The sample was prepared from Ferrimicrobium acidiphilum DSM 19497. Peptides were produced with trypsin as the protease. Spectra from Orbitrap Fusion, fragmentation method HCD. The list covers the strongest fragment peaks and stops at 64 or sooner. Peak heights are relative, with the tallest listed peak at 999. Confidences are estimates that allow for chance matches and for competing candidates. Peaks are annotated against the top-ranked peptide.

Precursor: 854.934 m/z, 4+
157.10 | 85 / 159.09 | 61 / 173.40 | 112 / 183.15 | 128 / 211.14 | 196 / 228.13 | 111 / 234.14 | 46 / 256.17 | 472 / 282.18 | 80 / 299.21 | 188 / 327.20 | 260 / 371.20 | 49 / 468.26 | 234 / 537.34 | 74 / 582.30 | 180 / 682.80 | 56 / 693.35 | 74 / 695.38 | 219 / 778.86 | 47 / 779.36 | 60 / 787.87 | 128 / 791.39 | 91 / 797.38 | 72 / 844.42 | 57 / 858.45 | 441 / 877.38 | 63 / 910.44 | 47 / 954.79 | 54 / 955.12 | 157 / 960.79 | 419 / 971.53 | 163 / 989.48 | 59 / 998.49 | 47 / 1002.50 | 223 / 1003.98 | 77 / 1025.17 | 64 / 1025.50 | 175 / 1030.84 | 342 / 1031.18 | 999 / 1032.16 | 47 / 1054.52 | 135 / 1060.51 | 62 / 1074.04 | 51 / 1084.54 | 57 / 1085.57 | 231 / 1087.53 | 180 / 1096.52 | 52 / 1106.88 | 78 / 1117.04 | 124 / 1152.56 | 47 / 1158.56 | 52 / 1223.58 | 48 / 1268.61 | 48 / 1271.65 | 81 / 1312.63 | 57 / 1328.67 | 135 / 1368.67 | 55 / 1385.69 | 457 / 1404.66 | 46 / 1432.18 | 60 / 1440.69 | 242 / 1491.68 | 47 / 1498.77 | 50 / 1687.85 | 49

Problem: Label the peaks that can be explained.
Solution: [(234.14, "y2+"), (371.20, "y3+"), (468.26, "y4+"), (582.30, "y5+"), (695.38, "y6+"), (858.45, "y7+"), (971.53, "y8+"), (1085.57, "y9+"), (1271.65, "y10+"), (1328.67, "y11+"), (1385.69, "y12+"), (693.35, "y12++"), (1498.77, "y13+"), (1002.50, "y18++"), (1440.69, "y26++"), (960.79, "y26+++"), (998.49, "y27+++"), (1030.84, "y28+++"), (1054.52, "y29+++"), (157.10, "b2+"), (256.17, "b3+"), (327.20, "b4+"), (537.34, "b6+"), (1223.58, "b24++"), (1368.67, "y12-NH3+"), (1432.18, "y26-NH3++"), (299.21, "a4+"), (183.15, "internal-PL-CO"), (211.14, "internal-PL"), (228.13, "internal-NL"), (282.18, "internal-APL"), (159.09, "immonium W"), (1031.18, "y28+++ 13C")]

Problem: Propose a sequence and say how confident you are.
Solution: VGVAPLPTFSGHSYPGYSTIGGWNLYINPHSK (prob. 0.99)